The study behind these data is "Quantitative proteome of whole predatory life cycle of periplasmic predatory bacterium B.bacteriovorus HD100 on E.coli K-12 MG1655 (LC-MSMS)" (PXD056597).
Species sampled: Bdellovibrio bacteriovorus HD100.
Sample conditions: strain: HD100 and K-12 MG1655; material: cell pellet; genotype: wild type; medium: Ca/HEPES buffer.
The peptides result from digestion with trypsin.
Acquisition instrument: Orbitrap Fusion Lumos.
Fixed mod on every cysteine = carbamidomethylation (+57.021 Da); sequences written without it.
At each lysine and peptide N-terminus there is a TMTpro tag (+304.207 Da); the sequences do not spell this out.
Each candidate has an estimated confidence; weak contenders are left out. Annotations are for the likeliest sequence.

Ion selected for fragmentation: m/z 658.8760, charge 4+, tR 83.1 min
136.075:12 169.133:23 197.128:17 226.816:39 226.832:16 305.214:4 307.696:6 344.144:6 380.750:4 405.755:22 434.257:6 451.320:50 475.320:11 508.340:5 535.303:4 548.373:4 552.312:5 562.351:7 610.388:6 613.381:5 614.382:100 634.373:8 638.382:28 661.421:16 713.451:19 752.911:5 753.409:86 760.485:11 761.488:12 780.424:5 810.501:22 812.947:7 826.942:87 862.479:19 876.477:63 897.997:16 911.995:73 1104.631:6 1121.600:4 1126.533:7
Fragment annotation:
- y1 +K, 451.320
- y2 +Y, 614.382
- y2^2+, 307.696
- y3 +V, 713.451
- y4 +P, 810.501
- y4^2+, 405.755
- b1 +E, 434.257
- b2 +T, 535.303
- b3 +V, 634.373
- b8, 1121.600
- b11^2+ +RLD, 753.409
- b12^2+ +F, 826.942
- b13^2+ +V, 876.477
- b14^2+ +A, 911.995
- internal-PV-28, 169.133
- internal-PV, 197.128
- immonium Y, 136.075
- cleaved tag, 305.214
Suggested sequence: ETVTASIDRLDFVAPVYK
Certainty: 99%
Other contenders: nothing close
Precursor mass error: -0.8 ppm
Cleavages seen: 11 of 17
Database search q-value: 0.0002
Source protein: Acyl-CoA thioester hydrolase (Bd1827, Q6MM21)
Position in protein: 69-86
Species: Bdellovibrio bacteriovorus
Measured neutral mass: 2631.475 Da
Residues the ladder does not order: T4-D8, R9-D11